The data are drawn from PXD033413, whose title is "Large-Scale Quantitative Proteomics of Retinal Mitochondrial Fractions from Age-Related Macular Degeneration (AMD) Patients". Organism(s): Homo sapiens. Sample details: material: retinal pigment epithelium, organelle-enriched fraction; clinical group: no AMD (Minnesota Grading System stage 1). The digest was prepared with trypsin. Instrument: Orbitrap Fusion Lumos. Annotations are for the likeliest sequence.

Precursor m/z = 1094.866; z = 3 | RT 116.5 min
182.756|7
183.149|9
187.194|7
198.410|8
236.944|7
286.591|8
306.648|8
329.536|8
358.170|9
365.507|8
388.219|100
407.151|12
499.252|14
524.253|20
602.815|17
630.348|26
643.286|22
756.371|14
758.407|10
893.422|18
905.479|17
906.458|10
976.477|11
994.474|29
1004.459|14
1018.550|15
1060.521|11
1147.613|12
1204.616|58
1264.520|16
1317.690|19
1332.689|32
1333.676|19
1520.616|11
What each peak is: y4 (388.219) | y6 (630.348) | y7 (758.407) | y8 (905.479) | y9 (1018.550) | y10 (1147.613) | y13 (1332.689) | b4 (407.151) | b6 (643.286) | b7 (756.371) | b8 (893.422) | b9 (994.474) | b11 (1204.616) | b11++ (602.815) | b12 (1317.690) | b19++ (1004.459) | y5-H2O (499.252) | b9-H2O (976.477)
Assignment: DSGFVHIHTPIITSNDSEGAGELFQLEPSGK (0.99)
Formula: C144H220N38O50
Explained intensity: 73%
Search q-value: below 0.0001
From protein: Asparaginyl-tRNA synthetase (NARS2, Q96I59)
Organism: Homo sapiens
Precursor neutral mass: 3281.576 Da
Order taken from the database: D1-F4, V5-H6, P10-I11, T13-E18, A20-G21, L26-E27, P28-K31